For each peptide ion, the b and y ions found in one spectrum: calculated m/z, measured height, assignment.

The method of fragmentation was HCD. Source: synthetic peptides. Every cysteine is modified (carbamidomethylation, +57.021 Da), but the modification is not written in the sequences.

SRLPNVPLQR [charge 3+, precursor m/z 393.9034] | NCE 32
175.119 29 y1
244.140 9 b2
257.161 31 y4²⁺
284.664 3 b5²⁺
303.178 12 y2
334.198 2 b6²⁺
357.224 25 b3
416.262 27 y3
513.314 100 y4
568.320 86 b5
612.383 3 y5
667.389 6 b6

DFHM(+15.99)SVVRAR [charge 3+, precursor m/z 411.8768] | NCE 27
175.119 6 y1
246.156 2 y2
263.103 6 b2
300.701 5 y5²⁺
344.217 23 y6²⁺
417.734 65 y7²⁺
486.264 100 y8²⁺
494.737 2 b8²⁺
547.197 1 b4
559.798 3 y9²⁺
634.229 2 b5
687.426 3 y6
834.461 1 y7

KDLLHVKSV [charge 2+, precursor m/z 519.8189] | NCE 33
118.086 22 y1
205.118 70 y2
244.129 21 b2
304.182 6 b5²⁺
333.213 55 y3
341.716 4 y6²⁺
357.213 22 b3
398.258 4 y7²⁺
417.763 35 b7²⁺
432.282 19 y4
461.279 31 b8²⁺
470.297 45 b4
569.341 42 y5
607.356 49 b5
682.425 19 y6
706.425 100 b6
795.509 23 y7
834.520 17 b7
910.536 46 y8
921.552 5 b8

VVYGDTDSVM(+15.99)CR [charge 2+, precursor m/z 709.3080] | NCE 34
175.119 17 y1
199.144 94 b2
335.150 20 y2
362.207 4 b3
419.229 2 b4
482.185 34 y3
500.197 2 y8²⁺
581.253 21 y4
610.240 11 y10²⁺
668.285 71 y5
783.312 44 y6
884.360 52 y7
999.387 36 y8
1056.408 100 y9
1219.472 76 y10
1318.540 4 y11

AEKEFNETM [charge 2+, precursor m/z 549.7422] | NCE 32
150.058 100 y1
201.087 29 b2
251.106 74 y2
329.182 6 b3
360.172 4 b6²⁺
380.149 1 y3
424.693 8 b7²⁺
458.225 19 b4
605.293 16 b5
641.260 1 y5
719.336 20 b6
848.378 30 b7
898.398 17 y7
949.426 8 b8
1027.440 2 y8

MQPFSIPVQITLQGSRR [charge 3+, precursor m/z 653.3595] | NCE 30
175.119 1 y1
260.106 9 b2
475.274 1 y4
579.341 1 y10²⁺
627.867 17 y11²⁺
684.410 3 y12²⁺
727.926 18 y13²⁺
801.460 12 y14²⁺
817.464 1 y7
849.986 100 y15²⁺
914.015 1 y16²⁺
1254.728 1 y11

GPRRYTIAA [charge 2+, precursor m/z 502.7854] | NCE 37
155.081 5 b2
161.092 100 y2
234.146 28 b4²⁺
274.176 4 y3
311.183 6 b3
315.677 9 b5²⁺
366.201 42 b6²⁺
422.743 27 b7²⁺
425.748 5 y7²⁺
458.262 44 b8²⁺
474.275 16 y8²⁺
630.347 3 b5
694.388 14 y6
731.395 3 b6
844.479 3 b7

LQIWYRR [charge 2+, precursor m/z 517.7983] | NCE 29
175.119 60 y1
242.150 100 b2
331.220 3 y2
340.685 6 y4²⁺
355.234 20 b3
397.227 22 y5²⁺
461.256 33 y6²⁺
494.283 10 y3
680.363 26 y4
793.447 28 y5
860.478 27 b6
921.505 2 y6

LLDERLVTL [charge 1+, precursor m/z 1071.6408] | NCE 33
227.175 2 b2
342.202 3 b3
471.245 3 b4
601.403 14 y5
627.346 14 b5
730.446 100 y6
740.430 4 b6
839.499 5 b7
845.473 7 y7
958.557 40 y8

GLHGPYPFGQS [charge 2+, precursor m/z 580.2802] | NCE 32
106.050 10 y1
234.108 11 y2
291.130 7 y3
308.172 25 b3
313.158 4 b6²⁺
361.685 51 b7²⁺
365.193 23 b4
435.219 12 b8²⁺
438.198 4 y4
462.246 3 b5
463.730 13 b9²⁺
527.759 3 b10²⁺
535.251 24 y5
625.309 100 b6
722.362 5 b7
869.430 53 b8
926.452 40 b9
1054.510 6 b10

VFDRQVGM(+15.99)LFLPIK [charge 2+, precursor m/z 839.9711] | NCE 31
147.113 26 y1
260.197 8 y2
357.250 100 y3
470.334 13 y4
475.232 11 b8²⁺
518.272 5 b4
531.774 15 b9²⁺
605.308 9 b10²⁺
617.402 2 y5
646.331 1 b5
659.389 8 y11²⁺
661.850 2 b11²⁺
730.486 2 y6
745.399 6 b6
766.918 1 b13²⁺
802.421 2 b7
934.543 2 y8
949.456 7 b8
1062.540 11 b9
1209.609 18 b10
1322.693 56 b11
1532.829 5 b13

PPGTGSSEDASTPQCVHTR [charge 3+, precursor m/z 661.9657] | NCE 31
175.119 6 y1
276.167 10 y2
413.226 15 y3
449.222 84 y7²⁺
499.745 17 y8²⁺
512.294 5 y4
584.267 6 b7
672.325 28 y5
713.310 13 b8
800.383 15 y6
828.337 39 b9
897.436 100 y7
899.374 17 b10
943.919 7 y18²⁺
986.406 14 b11
998.484 8 y8
1085.516 6 y9
1087.454 15 b12